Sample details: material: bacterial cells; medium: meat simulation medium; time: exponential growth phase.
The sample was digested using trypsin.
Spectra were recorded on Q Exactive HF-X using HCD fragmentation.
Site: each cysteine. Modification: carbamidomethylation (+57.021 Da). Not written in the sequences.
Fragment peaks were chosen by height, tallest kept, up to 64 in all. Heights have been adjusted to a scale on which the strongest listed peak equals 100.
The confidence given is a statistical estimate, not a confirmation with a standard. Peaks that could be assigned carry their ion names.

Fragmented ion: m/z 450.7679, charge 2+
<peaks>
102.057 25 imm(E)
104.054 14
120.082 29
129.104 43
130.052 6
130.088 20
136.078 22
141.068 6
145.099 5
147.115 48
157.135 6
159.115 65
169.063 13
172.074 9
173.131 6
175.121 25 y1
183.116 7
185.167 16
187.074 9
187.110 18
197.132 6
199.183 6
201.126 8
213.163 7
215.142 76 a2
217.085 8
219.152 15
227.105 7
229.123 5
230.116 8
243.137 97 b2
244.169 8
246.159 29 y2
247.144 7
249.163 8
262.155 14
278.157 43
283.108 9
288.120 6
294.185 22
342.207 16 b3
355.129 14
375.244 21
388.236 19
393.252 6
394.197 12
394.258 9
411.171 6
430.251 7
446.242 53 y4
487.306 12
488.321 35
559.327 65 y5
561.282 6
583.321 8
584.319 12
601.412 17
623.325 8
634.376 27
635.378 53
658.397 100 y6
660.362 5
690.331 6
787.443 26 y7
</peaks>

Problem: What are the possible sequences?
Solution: LEVIAEAR (prob. 0.99)

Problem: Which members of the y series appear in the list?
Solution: y1, y2, y4, y5, y6 and y7.

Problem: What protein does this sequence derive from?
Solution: Peptidase M20 dimerisation domain-containing protein (CKN69_12570, A0A2R8A1I9, Carnobacterium divergens), residues 243 to 250 (not unique: other genes encoding it, 1).

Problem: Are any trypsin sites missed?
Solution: No missed cleavages.